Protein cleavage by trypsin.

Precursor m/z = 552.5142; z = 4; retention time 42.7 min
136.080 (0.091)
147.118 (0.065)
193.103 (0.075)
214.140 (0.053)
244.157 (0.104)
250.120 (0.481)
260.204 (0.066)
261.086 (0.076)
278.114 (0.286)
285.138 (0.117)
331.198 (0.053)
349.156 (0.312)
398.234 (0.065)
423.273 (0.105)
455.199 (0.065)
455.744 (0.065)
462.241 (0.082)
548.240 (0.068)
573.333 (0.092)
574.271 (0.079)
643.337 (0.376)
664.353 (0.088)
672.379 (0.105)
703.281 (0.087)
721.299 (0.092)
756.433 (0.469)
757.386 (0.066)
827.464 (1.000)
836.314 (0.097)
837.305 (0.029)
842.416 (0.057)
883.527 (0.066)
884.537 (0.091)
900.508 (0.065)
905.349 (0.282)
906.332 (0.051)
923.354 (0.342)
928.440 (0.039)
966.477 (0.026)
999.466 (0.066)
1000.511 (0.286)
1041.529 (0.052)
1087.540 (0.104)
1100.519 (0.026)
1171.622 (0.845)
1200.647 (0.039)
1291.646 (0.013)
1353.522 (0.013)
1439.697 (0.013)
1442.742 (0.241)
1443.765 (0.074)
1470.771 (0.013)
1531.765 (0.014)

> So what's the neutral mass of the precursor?
By the relation M = (m/z − 1.00728) × 4, M is 2206.028 Da.

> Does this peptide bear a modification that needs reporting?
No, none to report.

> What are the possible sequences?
FHYGSEDSLGGFTHVEISPK
Confidence in the match: 99%

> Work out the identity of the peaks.
  147.118 y(1)
  244.157 y(2)
  285.138 b(2)
  331.198 y(3)
  455.744 y(8)^2
  548.240 p-17^4
  573.333 y(5)
  672.379 y(6)
  703.281 b(6)-18
  721.299 b(6)
  836.314 b(7)
  837.305 b(7) 13C
  905.349 b(8)-18
  923.354 b(8)
  1171.622 y(11)